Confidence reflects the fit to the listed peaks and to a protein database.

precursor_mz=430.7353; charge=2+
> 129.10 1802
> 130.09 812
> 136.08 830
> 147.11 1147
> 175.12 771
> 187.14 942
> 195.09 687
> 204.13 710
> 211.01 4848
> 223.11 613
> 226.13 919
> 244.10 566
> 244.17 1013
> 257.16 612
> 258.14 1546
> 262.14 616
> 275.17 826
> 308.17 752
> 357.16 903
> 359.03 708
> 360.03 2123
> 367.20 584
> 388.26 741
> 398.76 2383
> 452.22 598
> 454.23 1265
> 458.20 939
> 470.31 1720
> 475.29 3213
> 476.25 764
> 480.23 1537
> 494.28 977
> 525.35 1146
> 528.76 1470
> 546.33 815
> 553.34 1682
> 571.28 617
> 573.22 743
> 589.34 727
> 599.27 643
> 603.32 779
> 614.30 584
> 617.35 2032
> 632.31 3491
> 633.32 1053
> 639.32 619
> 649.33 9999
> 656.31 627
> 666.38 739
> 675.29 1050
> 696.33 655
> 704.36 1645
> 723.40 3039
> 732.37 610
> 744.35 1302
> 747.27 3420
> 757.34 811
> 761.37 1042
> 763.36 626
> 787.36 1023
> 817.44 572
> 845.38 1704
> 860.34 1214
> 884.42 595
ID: HGIVSYGK
Probability correct: 90%
Modified residues: none; Calculated monoisotopic mass: 859.4552 Da; Error: +1.0 ppm; Intensity explained: 16%; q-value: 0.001; Source protein: Cathepsin G (CTSG, P08311); Position in protein: 212-219; Precursor neutral mass: 859.456 Da
Annotation:
147.11	y1
204.13	y2
367.20	y3
454.23	y4
666.38	y6
723.40	y7
195.09	b2
308.17	b3
494.28	b5
129.10	y1-H2O
130.09	y1-NH3
639.32	b6-H2O
136.08	Imm-Y

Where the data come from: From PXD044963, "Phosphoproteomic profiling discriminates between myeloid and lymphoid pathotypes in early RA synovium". Organism: Homo sapiens. The proteins were cleaved with trypsin. Measured on Q Exactive.